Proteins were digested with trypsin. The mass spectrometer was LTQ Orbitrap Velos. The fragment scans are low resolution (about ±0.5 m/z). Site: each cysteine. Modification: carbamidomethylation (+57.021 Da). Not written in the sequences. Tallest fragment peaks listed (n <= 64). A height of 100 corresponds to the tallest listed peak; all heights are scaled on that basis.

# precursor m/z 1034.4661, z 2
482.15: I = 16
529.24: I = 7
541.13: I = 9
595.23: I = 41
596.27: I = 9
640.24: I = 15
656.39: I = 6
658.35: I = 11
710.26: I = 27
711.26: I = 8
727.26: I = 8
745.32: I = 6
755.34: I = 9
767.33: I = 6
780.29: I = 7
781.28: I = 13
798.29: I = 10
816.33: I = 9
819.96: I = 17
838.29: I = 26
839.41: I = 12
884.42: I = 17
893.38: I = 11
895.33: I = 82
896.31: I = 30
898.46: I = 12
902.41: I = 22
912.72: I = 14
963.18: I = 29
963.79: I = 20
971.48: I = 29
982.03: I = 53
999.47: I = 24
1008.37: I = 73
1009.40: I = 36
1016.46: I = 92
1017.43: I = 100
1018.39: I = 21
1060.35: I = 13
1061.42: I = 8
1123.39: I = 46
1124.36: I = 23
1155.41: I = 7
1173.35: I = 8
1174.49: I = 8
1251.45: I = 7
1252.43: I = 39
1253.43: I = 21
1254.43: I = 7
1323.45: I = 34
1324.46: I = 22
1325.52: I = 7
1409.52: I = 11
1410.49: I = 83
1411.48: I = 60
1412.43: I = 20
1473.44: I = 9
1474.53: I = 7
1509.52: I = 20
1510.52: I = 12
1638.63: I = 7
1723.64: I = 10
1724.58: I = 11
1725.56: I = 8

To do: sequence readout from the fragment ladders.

For the precursor at m/z 1034.4661 in charge state 2+, the neutral mass is 2066.918 Da.

y series from the C-terminal end, starting value H2O + H+ (19.018):
y ion 482.15: +463.13 = residues left unassigned
y ion 595.23: +113.08 = L/I
y ion 710.26: +115.03 = D
y ion 781.28: +71.02 = A
y ion 838.29: +57.01 = G
y ion 895.33: +57.04 = G
y ion 1008.37: +113.04 = L/I
y ion 1123.39: +115.02 = D
y ion 1252.43: +129.04 = E
y ion 1323.45: +71.02 = A
y ion 1410.49: +87.04 = S
y ion 1509.52: +99.03 = V
y ion 1638.63: +129.11 = E
From the last y ion up to MH+: 429.29 = residues left unassigned

Reading the b ions from the N-terminus, with a proton (1.007) as the start:
b ion 745.32: +744.31 = residues left unassigned
b ion 816.33: +71.01 = A
b ion 1060.35: +244.02 = a gap that could be D + E, or F + P, or L/I + M, or M(+15.99) + P
b ion 1173.35: +113.00 = L/I
b ion 1473.44: +300.09 = a gap that could be H + Y, or N + W
b ion 1723.64: +250.20 = a gap that could be H + L/I, or S + Y
Going from the last b ion to the whole peptide (MH+ minus water): 326.27 = tentatively Y + Y

Given the precursor mass, the b ion at 1723.64 and the y ion at 482.15 break bonds that are 136.86 apart: H

That gives (429.29 Da)EVSAEDLGGADLH(326.27 Da); these steps do not settle the rest. Mass does not tell L from I, so L stands for either.

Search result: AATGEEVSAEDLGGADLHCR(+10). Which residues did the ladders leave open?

- AATGE: calculated 429.186, observed 429.29
- C(cam)R(+10): calculated 326.140, observed 326.27
Peptide mass: 2066.920 Da (calculated).

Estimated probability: 99%
Peak annotations: 482.15 is y3, 541.13 is b6-H2O, 595.23 is y4, 596.27 is y4 M+1, 640.24 is b7-H2O, 710.26 is y5, 711.26 is y5 M+1, 727.26 is b8-H2O, 745.32 is b8, 755.34 is y14²⁺, 781.28 is y6, 798.29 is b9-H2O, 816.33 is b9, 819.96 is y15²⁺, 838.29 is y7, 839.41 is y7 M+1, 884.42 is y16²⁺, 895.33 is y8, 896.31 is y8 M+1, 912.72 is y17²⁺, 963.79 is y18²⁺, 1008.37 is y9, 1009.40 is y9 M+1, 1060.35 is b11, 1061.42 is b11 M+1, 1123.39 is y10, 1124.36 is y10 M+1, 1155.41 is b12-H2O, 1173.35 is b12, 1252.43 is y11, 1253.43 is y11 M+1, 1323.45 is y12, 1324.46 is y12 M+1, 1410.49 is y13, 1411.48 is y13 M+1, 1473.44 is b16, 1474.53 is b16 M+1, 1509.52 is y14, 1510.52 is y14 M+1, 1638.63 is y15, 1723.64 is b18, 1724.58 is b18 M+1